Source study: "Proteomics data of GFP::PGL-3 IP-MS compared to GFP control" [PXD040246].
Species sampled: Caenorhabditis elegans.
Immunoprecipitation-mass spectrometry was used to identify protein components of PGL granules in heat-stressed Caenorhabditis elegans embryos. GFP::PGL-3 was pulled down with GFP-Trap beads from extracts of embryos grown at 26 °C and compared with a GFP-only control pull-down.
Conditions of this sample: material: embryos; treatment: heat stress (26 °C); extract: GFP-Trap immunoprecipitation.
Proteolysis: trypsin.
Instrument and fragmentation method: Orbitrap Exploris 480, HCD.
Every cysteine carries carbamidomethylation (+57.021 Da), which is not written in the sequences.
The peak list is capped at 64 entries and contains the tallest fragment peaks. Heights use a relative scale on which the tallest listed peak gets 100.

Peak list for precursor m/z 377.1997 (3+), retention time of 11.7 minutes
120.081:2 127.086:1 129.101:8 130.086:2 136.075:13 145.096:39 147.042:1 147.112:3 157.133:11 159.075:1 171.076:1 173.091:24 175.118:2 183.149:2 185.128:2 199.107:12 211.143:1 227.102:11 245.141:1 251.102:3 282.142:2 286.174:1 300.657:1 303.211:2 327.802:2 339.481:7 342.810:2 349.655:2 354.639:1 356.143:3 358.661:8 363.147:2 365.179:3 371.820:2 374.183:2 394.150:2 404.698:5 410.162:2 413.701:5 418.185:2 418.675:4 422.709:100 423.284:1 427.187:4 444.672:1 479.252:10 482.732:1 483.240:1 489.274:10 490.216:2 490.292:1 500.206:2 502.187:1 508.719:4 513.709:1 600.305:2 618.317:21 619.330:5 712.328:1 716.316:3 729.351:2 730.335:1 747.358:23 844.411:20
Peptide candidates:
1. TAIPEEGERK (0.99)
Formula: C47H80N14O18; Precursor error: -0.2 ppm; Intensity explained: 78%; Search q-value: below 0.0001; Protein: Calponin homology domain-containing protein (chdp-1, P91027); Protein positions: 134-143; Organism: Caenorhabditis elegans; Precursor neutral mass: 1128.577 Da; Residues whose order the peaks leave open: T1-A2, G7-E8
Fragment matches: 147.112 is y(1); 303.211 is y(2); 489.274 is y(4); 245.141 is y(4)^2; 618.317 is y(5); 747.358 is y(6); 374.183 is y(6)^2; 844.411 is y(7); 422.709 is y(7)^2; 282.142 is y(7)^3; 479.252 is y(8)^2; 173.091 is b(2); 286.174 is b(3); 129.101 is y(1)-H2O; 130.086 is y(1)-NH3; 600.305 is y(5)-H2O; 300.657 is y(5)-H2O^2; 729.351 is y(6)-H2O; 730.335 is y(6)-NH3; 365.179 is y(6)-H2O^2; 413.701 is y(7)-H2O^2; 483.240 is b(9)-H2O^2; 145.096 is a(2); 157.133 is internal AI-CO; 183.149 is internal IP-CO; 185.128 is internal AI; 199.107 is internal PE-CO; 211.143 is internal IP; 227.102 is internal PE; 356.143 is internal PEE